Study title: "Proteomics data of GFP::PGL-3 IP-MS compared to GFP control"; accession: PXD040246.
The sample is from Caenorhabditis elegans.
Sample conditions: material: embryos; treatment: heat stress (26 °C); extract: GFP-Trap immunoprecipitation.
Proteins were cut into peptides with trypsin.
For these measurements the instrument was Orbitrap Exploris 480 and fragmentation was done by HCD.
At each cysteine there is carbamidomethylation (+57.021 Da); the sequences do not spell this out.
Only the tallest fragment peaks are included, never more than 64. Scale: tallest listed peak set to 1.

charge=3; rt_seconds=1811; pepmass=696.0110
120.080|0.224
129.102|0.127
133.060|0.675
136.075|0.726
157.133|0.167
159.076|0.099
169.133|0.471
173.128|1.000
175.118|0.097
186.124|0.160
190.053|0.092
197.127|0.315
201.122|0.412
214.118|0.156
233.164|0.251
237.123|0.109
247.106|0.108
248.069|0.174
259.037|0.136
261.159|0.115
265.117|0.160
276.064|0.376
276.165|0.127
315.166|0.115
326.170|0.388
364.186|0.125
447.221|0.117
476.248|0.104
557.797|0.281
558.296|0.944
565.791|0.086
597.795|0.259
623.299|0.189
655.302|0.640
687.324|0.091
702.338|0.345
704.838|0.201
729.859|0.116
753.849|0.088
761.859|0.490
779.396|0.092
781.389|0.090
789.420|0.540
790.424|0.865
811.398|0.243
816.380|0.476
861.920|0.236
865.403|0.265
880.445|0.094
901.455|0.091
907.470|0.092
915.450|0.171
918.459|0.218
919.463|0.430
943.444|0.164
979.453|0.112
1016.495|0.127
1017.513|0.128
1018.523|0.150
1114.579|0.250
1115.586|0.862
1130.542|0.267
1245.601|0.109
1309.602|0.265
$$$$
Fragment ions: 173.128 is a2+, 136.075 is imm. Y, 655.302 is y11++, 761.859 is y13++, 201.122 is b2+, 1309.602 is y11+, 597.795 is y10++, 811.398 is y14++, 861.920 is y15++, 704.838 is y12++, 943.444 is y16++, 276.165 is y2+, 364.186 is b3+, 447.221 is b4-H2O+, 729.859 is y13-CH4SO++, 315.166 is int TVN, 1245.601 is y11-CH4SO+, 175.118 is y1+, 880.445 is y7+, 779.396 is y14-CH4SO++, 781.389 is y6+, 565.791 is y10-CH4SO++
Hits:
- SLYTVNVN(+0.98)GQEVM(+15.99)KTETR - high, 98%
Mods: deamidation on N8 and oxidation on M13
Formula: C87H144N24O33S
Calculated mass: 2085.0048 Da
Precursor error: +3.0 ppm
Explained intensity: 34%
Bond coverage: 11 of 17
Measured neutral mass: 2085.011 Da